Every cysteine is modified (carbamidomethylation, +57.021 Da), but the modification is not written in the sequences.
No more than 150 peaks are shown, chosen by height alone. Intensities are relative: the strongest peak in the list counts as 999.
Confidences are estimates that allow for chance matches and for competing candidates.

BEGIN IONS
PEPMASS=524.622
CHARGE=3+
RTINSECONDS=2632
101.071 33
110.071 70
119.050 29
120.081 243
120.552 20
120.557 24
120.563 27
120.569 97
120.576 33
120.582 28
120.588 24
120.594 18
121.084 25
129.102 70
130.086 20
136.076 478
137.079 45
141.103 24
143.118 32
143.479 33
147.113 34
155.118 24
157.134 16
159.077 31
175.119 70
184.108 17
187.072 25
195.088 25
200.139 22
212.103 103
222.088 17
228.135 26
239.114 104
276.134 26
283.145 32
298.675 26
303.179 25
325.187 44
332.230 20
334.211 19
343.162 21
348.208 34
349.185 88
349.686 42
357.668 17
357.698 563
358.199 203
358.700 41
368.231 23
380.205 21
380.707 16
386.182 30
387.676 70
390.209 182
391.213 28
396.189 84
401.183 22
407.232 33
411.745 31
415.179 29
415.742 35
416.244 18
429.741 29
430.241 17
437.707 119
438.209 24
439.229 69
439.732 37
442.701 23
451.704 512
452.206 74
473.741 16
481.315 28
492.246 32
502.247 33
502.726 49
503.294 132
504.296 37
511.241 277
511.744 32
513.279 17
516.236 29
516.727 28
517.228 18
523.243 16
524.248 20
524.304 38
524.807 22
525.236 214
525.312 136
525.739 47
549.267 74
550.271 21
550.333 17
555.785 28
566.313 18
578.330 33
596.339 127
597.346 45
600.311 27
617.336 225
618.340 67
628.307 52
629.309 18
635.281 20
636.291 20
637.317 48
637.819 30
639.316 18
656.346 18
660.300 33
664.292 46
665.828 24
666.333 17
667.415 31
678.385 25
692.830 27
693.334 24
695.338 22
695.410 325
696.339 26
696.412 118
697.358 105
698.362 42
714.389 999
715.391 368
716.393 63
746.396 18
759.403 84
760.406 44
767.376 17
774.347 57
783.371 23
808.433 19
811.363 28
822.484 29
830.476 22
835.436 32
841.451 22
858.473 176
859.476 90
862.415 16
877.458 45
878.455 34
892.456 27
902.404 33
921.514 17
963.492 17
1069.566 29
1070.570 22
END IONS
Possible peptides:
  (+26.02)-VKNLDVYPNISQR | more likely than not, 80%
Fragment matches: 101.071: imm. Q; 136.076: imm. Y; 137.079: imm. Y iso1; 175.119: y1; 184.108: internal-PN-28; 200.139: internal-NL-28; 212.103: internal-PN; 228.135: internal-NL; 298.675: b5(2+); 303.179: y2; 325.187: internal-PNI; 343.162: internal-NLD; 348.208: b6(2+); 349.185: y6-17(2+); 349.686: y6-17(2+) iso1; 357.698: y6(2+); 358.199: y6(2+) iso1; 358.700: y6(2+) iso2; 368.231: b3; 390.209: y3; 391.213: y3 iso1; 429.741: b7(2+); 430.241: b7(2+) iso1; 439.229: y7(2+); 439.732: y7(2+) iso1; 481.315: b4; 503.294: y4; 504.296: y4 iso1; 578.330: b5-18; 596.339: b5; 597.346: b5 iso1; 600.311: y5-17; 617.336: y5; 618.340: y5 iso1; 667.415: a6; 678.385: b6-17; 695.410: b6; 696.412: b6 iso1; 697.358: y6-17; 698.362: y6-17 iso1; 714.389: y6; 715.391: y6 iso1; 716.393: y6 iso2; 830.476: a7; 841.451: b7-17; 858.473: b7; 859.476: b7 iso1; 877.458: y7; 878.455: y7 iso1; 1069.566: b9; 1070.570: b9 iso1

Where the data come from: Sample from Caenorhabditis elegans. Experimental condition: treatment: BS3 cross-linking; dose: 0.5 mM BS3; extract: in-gel trypsin digest of cross-linked bands. The protease here was trypsin. Analysis was carried out on Orbitrap Ascend.